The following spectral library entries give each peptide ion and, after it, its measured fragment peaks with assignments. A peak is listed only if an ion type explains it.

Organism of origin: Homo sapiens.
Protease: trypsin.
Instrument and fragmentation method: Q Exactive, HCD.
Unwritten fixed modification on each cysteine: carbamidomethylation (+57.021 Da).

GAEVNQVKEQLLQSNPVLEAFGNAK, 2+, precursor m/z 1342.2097
197.13 | 13 [internal PV];
243.11 | 32 [internal NQ];
258.11 | 42 [b(3)];
311.17 | 12 [internal NPV];
325.15 | 11 [internal EVN-18];
332.19 | 15 [y(3)];
342.18 | 35 [internal VNQ];
343.16 | 9 [internal EVN];
357.18 | 32 [b(4)];
389.22 | 41 [y(4)];
454.20 | 11 [b(5)-17];
471.22 | 15 [b(5)];
510.29 | 15 [internal PVLEA];
519.26 | 12 [y(5)-17];
536.28 | 57 [y(5)];
582.25 | 14 [b(6)-17];
607.32 | 74 [y(6)];
736.36 | 45 [y(7)];
849.45 | 59 [y(8)];
955.48 | 31 [b(9)];
1045.57 | 100 [y(10)];
1083.54 | 30 [b(10)];
1159.59 | 15 [y(11)];
1196.62 | 16 [b(11)];
1246.64 | 37 [y(12)];
1309.71 | 19 [b(12)];
1374.68 | 31 [y(13)];
1487.79 | 15 [y(14)];
1728.94 | 18 [y(16)];
1857.99 | 33 [y(17)]
Probability correct: 0.99